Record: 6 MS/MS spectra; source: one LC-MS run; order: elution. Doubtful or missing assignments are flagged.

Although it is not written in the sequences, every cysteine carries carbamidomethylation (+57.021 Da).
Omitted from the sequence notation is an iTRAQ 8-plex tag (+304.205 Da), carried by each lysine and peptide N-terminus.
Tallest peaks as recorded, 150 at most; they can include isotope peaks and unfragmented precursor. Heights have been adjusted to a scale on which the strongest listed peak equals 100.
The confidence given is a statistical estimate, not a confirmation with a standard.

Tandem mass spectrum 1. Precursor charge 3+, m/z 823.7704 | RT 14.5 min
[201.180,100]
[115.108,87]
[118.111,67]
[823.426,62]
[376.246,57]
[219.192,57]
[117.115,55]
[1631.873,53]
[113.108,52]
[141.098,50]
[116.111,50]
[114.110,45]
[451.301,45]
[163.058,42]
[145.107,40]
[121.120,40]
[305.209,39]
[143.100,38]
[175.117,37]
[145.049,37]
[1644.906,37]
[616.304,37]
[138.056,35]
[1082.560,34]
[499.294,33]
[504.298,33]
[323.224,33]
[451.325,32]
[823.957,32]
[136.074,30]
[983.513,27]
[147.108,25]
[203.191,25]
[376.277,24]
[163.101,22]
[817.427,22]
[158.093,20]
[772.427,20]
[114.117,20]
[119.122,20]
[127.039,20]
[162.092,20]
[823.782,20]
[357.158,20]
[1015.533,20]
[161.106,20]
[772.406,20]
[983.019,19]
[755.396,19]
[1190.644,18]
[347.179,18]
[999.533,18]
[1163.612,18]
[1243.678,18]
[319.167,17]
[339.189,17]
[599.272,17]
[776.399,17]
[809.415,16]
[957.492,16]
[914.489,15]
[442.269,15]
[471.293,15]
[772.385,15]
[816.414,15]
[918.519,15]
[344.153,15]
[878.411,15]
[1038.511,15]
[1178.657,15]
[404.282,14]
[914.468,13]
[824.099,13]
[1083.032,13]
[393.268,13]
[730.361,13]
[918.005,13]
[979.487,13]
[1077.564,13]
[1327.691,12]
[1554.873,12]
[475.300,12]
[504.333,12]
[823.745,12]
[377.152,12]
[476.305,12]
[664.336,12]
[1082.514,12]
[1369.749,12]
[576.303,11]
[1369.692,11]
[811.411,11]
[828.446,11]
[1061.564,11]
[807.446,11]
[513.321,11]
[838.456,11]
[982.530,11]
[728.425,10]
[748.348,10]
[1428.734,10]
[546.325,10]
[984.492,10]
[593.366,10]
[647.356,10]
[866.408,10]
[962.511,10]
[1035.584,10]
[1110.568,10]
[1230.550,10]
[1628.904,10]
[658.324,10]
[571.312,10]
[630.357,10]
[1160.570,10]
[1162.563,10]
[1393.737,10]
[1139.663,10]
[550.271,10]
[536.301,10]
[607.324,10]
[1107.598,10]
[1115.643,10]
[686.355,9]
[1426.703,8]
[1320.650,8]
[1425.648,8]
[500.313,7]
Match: AQPAQNPAGMVLVDRPAEGSR via the M+1 peak
Posterior probability: 80%
Close rivals: none close
Identified fragments:
ion	m/z
reporter	113.108
reporter	114.110
reporter	114.117
reporter	115.108
reporter	116.111
reporter	117.115
reporter	118.111
reporter	119.122
reporter	121.120
y1-NH3	158.093
y1	175.117
cleaved tag	305.209
y3	319.167
b1	376.246
b2	504.298
y6-NH3	599.272
y6	616.304
y7	772.406
parent-H2O+++	817.427
parent+++	823.426
b6	914.489
b15-H2O++	918.005
y19++	983.019
y19++ 13C	983.513
y20-NH3++	1038.511
y10-NH3	1082.560
y13-NH3	1369.692

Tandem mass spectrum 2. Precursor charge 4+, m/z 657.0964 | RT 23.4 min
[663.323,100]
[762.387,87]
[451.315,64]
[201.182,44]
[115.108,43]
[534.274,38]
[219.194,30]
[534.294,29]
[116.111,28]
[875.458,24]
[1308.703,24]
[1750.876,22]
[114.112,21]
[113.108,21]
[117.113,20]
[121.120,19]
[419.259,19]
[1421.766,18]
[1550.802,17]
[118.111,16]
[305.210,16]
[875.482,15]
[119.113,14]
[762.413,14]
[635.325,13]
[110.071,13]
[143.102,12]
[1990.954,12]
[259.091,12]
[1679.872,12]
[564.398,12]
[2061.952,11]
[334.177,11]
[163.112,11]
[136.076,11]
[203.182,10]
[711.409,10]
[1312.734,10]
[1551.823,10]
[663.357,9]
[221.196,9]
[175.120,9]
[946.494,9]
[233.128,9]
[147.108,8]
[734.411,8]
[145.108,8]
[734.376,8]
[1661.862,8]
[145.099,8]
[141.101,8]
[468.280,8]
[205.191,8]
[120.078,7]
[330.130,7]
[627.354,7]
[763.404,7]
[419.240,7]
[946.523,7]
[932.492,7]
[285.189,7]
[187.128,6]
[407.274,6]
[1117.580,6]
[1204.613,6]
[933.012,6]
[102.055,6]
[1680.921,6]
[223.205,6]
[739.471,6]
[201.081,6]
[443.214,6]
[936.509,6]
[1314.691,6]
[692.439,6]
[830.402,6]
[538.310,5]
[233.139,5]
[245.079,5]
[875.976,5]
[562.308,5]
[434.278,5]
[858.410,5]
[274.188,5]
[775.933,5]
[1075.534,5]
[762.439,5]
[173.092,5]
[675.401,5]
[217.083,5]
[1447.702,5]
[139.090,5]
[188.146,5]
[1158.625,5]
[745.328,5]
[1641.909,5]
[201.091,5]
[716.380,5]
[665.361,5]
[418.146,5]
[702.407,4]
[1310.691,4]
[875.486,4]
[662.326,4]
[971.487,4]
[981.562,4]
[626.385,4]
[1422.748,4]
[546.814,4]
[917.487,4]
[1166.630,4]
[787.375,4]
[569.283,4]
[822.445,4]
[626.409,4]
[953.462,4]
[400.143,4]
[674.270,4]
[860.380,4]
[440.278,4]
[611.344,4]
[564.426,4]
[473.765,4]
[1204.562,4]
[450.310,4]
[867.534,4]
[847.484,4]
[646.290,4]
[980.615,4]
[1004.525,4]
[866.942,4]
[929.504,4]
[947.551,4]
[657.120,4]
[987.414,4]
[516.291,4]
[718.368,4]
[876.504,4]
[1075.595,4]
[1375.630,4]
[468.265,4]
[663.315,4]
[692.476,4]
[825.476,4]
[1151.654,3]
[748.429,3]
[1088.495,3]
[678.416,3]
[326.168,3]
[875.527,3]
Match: NN(+0.98)EVLAEEISERDEGALK
Posterior probability: 95%
Close rivals: none close
Molecular formula: C97[13C]14H185N29[15N]2O41; Precursor error: -7.2 ppm; Explained intensity: 53%; Backbone bonds with an ion: 15 of 17
Identified fragments:
ion	m/z
imm. E	102.055
reporter	113.108
reporter	114.112
reporter	115.108
reporter	116.111
reporter	117.113
reporter	118.111
reporter	119.113
reporter	121.120
internal SE	217.083
internal EE	259.091
y2-NH3++	274.188
cleaved tag	305.210
internal AEE	330.130
b1	419.259
internal LAEE	443.214
y1	451.315
b2	534.274
y7-NH3++	538.310
y7++	546.814
y2	564.398
y8++	611.344
a3	635.325
b3-NH3	646.290
b3	663.323
y10-H2O++	702.407
y10++	711.409
b4	762.387
y11++	775.933
a5	847.484
y13-H2O++	866.942
b5	875.482
y14++	932.492
y6	936.509
b6	946.523
b7	1075.534
y7-NH3	1075.595
b8	1204.613
y9	1308.703
y10	1421.766
y11	1550.802
y12-H2O	1661.862
y12	1679.872
y13	1750.876
b15	1990.954
b16	2061.952

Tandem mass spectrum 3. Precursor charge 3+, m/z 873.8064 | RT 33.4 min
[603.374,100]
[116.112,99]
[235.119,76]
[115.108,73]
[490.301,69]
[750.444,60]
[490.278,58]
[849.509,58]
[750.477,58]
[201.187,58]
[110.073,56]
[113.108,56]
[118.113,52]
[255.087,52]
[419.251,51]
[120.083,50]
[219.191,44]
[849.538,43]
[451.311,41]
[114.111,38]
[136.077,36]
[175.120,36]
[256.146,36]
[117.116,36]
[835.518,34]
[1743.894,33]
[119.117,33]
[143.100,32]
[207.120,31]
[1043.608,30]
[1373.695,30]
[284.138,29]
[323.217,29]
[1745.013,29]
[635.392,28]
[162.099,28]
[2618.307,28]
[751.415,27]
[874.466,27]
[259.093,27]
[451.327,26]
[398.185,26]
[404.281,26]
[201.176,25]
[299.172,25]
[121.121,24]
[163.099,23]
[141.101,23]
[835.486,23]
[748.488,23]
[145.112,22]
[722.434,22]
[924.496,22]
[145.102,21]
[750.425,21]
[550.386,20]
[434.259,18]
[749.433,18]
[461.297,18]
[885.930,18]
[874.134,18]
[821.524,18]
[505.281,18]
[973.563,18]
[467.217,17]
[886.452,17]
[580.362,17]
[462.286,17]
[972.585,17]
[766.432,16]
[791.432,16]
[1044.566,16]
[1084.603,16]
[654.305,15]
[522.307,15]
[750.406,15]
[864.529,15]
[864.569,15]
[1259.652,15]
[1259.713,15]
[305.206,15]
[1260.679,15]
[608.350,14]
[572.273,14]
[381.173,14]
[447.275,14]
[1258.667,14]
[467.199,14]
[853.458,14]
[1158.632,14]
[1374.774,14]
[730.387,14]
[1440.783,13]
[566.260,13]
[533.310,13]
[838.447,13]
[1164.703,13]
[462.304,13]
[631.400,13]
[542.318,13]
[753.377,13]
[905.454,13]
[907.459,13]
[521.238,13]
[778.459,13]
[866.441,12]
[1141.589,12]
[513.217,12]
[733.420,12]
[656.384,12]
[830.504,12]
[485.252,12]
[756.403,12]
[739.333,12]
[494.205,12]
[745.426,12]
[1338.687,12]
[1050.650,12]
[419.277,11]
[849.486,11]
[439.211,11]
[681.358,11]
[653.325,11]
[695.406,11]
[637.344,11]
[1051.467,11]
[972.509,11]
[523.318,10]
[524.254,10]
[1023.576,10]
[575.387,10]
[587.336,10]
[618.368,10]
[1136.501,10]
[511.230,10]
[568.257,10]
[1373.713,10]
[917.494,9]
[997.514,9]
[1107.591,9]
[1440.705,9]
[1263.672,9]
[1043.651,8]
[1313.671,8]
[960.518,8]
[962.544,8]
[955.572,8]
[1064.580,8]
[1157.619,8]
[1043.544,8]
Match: NALFVPHYNTN(+0.98)AHSIIYALR
Posterior probability: 85%
Close rivals: NALFVPHYNTNAHSIIYALR via the M+1 peak (10%)
The extra dalton could be deamidation or an isotope peak.
Molecular formula: C114[13C]7H183N32[15N]O32; Precursor error: +2.3 ppm; Explained intensity: 36%; Backbone bonds with an ion: 16 of 19
Identified fragments for the first candidate:
ion	m/z
imm. H	110.073
reporter	113.108
reporter	114.111
reporter	115.108
reporter	116.112
reporter	117.116
reporter	118.113
reporter	119.117
reporter	121.121
imm. Y	136.077
y1	175.120
internal PHY	398.185
b1	419.251
b2	490.301
y4-NH3	505.281
y4	522.307
b7-H2O++	533.310
b7++	542.318
a3	575.387
b3	603.374
y5-NH3	618.368
y5	635.392
b4-NH3	733.420
y6	748.488
b4	750.444
a5	821.524
y7	835.518
b5	849.509
y8	972.585
y9	1043.608
y10-NH3	1141.589
b18-H2O++	1157.619
y10	1158.632
y11	1259.652
y12	1373.695

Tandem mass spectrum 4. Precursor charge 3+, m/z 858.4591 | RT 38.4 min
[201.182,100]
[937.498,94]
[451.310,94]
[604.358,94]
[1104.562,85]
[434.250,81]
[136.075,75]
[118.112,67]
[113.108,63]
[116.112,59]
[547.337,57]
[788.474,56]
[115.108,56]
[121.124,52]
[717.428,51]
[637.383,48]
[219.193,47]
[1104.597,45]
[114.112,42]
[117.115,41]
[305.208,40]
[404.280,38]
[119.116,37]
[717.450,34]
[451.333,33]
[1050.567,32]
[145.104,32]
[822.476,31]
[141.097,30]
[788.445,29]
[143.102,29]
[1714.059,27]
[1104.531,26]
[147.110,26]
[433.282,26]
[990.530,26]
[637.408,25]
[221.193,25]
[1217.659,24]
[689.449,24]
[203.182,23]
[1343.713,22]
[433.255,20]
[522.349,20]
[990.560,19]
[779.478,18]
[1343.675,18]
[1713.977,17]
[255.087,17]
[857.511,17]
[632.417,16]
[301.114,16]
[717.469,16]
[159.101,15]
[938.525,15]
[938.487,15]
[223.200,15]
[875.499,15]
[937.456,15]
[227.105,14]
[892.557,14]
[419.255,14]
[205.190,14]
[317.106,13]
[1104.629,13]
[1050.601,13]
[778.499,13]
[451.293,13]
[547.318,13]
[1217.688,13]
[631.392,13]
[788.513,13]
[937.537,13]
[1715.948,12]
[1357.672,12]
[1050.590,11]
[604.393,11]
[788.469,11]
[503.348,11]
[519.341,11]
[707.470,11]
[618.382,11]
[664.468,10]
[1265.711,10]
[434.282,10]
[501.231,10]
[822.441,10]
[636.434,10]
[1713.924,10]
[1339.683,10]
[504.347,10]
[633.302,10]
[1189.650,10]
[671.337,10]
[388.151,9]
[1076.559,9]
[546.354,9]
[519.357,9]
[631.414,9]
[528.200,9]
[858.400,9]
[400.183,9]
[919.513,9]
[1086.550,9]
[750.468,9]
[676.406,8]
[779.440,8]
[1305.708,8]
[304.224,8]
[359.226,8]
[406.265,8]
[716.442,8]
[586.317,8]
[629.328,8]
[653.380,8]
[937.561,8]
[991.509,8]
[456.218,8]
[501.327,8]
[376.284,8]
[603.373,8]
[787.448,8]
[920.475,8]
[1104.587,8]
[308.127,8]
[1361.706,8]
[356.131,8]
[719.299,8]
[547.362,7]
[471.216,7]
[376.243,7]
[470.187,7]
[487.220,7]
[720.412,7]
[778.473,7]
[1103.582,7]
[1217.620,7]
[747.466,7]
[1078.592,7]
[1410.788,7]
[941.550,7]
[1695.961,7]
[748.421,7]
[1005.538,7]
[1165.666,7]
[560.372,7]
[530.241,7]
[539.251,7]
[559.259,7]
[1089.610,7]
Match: EIGLASNNIGSYIN(+0.98)GQWK
Posterior probability: 65%
Close rivals: EIGLASN(+0.98)NIGSYINGQWK (30%)
These differ only in where the modification sits.
Identified fragments for the first candidate:
ion	m/z
reporter	113.108
reporter	114.112
reporter	115.108
reporter	116.112
reporter	117.115
reporter	118.112
reporter	119.116
imm. Y	136.075
internal N(+0.98)GQ	301.114
cleaved tag	305.208
a1	406.265
b1	434.250
y1	451.310
a2	519.341
b2	547.337
b3	604.358
y2	637.408
a4	689.449
b4	717.450
y3-NH3	748.421
b5	788.474
y4	822.476
b6	875.499
y5-NH3	920.475
y5	937.498
y6	1050.590
b8-NH3	1086.550
b8	1103.582
b8 13C	1104.587
y9-H2O	1339.683
b11-NH3	1343.713
y9	1357.672

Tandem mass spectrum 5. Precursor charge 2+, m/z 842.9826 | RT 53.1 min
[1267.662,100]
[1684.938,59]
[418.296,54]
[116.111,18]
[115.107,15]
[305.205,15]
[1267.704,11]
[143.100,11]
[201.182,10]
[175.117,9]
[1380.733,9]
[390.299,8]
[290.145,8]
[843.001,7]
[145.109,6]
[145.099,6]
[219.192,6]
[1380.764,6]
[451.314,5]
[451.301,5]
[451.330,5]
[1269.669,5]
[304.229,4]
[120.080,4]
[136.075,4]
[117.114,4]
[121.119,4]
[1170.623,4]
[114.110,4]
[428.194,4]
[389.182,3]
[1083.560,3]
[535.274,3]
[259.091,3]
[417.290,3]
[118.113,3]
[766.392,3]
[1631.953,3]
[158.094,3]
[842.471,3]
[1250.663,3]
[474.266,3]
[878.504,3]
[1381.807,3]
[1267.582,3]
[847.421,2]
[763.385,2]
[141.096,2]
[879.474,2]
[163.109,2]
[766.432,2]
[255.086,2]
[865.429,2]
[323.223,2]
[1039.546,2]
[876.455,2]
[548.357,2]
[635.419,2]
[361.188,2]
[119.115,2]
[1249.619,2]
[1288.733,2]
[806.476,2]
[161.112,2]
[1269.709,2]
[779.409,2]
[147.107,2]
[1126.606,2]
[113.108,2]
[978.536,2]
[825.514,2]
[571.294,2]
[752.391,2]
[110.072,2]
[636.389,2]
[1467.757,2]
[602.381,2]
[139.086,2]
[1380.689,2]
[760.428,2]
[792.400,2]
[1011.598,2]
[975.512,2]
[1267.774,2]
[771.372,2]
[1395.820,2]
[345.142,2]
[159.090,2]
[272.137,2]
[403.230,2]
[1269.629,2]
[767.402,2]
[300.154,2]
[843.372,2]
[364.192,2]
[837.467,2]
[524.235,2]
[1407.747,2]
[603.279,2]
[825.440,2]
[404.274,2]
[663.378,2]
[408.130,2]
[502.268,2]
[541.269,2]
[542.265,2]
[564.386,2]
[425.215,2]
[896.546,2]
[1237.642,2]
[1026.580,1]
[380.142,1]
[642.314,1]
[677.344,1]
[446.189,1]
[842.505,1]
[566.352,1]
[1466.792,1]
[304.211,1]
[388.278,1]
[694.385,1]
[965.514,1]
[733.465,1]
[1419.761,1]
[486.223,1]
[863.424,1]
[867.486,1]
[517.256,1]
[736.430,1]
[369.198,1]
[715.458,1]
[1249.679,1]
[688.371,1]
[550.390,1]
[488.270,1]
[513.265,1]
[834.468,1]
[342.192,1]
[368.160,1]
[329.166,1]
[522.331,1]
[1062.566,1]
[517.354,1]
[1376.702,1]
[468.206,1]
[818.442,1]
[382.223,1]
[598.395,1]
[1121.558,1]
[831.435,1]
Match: IPSGFISYILN(+0.98)R
Posterior probability: 99%
Close rivals: none close
Molecular formula: C72[13C]7H125N18[15N]O21; Precursor error: +0.2 ppm; Explained intensity: 42%; Backbone bonds with an ion: 8 of 11
Identified fragments:
ion	m/z
reporter	113.108
reporter	114.110
reporter	115.107
reporter	116.111
reporter	117.114
reporter	118.113
reporter	119.115
reporter	121.119
imm. Y	136.075
y1-NH3	158.094
y1	175.117
y2-H2O	272.137
y2	290.145
internal PSGF	389.182
a1	390.299
y3	403.230
b1	418.296
internal PSGFI	502.268
b3	602.381
b5	806.476
parent-NH3++	834.468
y8	1026.580
y10	1170.623
y11-H2O	1249.679
y11-NH3	1250.663
y11	1267.662
b10	1395.820

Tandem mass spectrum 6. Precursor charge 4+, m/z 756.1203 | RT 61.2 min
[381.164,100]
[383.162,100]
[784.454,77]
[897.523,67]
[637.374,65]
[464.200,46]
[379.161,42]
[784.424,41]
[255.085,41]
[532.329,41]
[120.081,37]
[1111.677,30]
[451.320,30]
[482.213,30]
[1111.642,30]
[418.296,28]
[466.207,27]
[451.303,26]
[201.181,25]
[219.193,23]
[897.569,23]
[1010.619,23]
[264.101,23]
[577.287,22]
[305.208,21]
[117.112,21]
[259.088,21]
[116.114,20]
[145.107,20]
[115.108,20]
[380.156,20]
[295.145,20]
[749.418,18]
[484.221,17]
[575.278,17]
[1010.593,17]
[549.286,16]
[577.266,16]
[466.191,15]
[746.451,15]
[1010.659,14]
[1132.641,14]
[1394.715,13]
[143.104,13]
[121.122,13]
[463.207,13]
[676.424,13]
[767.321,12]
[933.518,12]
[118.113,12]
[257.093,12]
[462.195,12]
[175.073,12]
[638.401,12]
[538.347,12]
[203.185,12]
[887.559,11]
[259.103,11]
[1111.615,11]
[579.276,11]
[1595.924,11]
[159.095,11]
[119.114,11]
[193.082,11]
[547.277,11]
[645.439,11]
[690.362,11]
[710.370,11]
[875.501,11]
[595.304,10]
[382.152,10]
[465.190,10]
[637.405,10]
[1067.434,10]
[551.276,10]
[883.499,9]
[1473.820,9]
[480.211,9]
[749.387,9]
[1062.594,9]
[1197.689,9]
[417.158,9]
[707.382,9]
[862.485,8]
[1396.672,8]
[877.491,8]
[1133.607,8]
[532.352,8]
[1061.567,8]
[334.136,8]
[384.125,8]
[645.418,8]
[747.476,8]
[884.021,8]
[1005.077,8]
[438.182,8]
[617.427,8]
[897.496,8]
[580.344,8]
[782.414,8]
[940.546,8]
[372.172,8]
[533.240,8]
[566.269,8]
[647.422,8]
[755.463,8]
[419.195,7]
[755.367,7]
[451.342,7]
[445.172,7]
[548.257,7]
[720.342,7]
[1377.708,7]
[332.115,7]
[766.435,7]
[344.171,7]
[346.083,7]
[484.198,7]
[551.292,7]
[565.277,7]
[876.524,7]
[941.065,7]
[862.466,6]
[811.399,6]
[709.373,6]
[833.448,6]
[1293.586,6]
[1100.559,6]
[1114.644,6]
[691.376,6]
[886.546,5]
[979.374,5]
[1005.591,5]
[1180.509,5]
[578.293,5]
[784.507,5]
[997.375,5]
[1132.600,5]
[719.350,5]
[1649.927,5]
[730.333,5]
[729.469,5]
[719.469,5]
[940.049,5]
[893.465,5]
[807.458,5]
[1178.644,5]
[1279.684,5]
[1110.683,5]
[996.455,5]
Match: LESDLIDDDLFFLLANDSDEFNR via the M+1 peak
Posterior probability: 30%
Close rivals: none close
Identified fragments:
ion	m/z
reporter	115.108
reporter	116.114
reporter	117.112
reporter	118.113
reporter	119.114
reporter	121.122
b1	418.296
y3-NH3	419.195
y4	565.277
b4	749.387
y6	767.321
b5	862.485
y8-NH3	979.374
y9	1067.434
y10	1180.509
y11	1293.586

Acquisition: The biological source of the sample is Arachis hypogaea. Conditions of this sample: run type: fraction series; material: shell; extract: high-pH reversed-phase peptide fraction; itraq channels: mixed treatment conditions. The protein sample was treated with trypsin for digestion. Instrument | TripleTOF 5600.